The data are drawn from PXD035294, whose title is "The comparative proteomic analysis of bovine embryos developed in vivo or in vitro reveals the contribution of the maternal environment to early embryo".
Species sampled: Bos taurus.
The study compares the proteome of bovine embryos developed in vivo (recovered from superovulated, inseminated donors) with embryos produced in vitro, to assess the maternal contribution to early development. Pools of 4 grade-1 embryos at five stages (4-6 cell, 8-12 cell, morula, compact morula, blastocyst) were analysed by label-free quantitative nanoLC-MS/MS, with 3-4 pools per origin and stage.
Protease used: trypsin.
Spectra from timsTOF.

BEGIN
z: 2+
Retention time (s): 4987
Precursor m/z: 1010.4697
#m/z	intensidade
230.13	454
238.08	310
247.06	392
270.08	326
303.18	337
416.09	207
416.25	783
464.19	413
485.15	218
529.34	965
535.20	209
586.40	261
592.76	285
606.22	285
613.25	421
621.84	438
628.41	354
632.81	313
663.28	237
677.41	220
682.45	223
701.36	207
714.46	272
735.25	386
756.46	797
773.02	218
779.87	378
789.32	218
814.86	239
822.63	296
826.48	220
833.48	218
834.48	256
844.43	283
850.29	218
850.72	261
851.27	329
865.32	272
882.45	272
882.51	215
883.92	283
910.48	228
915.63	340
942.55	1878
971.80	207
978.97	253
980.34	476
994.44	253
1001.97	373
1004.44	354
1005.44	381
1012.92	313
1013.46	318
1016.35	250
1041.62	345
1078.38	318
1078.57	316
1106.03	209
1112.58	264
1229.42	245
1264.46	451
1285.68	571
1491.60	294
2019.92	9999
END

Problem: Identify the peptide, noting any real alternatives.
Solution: M(ox)NSQEEDEVWQVIIGAR (99%)

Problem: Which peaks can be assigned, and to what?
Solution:
y3+ +GAR	303.18
y4+ +I	416.25
y5+ +I	529.34
y6+ +V	628.41
y7+ +Q	756.46
y8+ +W	942.55
y9+ +V	1041.62
y11+ +DE	1285.68
b5+	606.22
b6+ +E	735.25
b7+ +D	850.29
b9+ +EV	1078.38
b10+ +W	1264.46
b12+ +QV	1491.60
parent-NH3++	1001.97
parent+	2019.92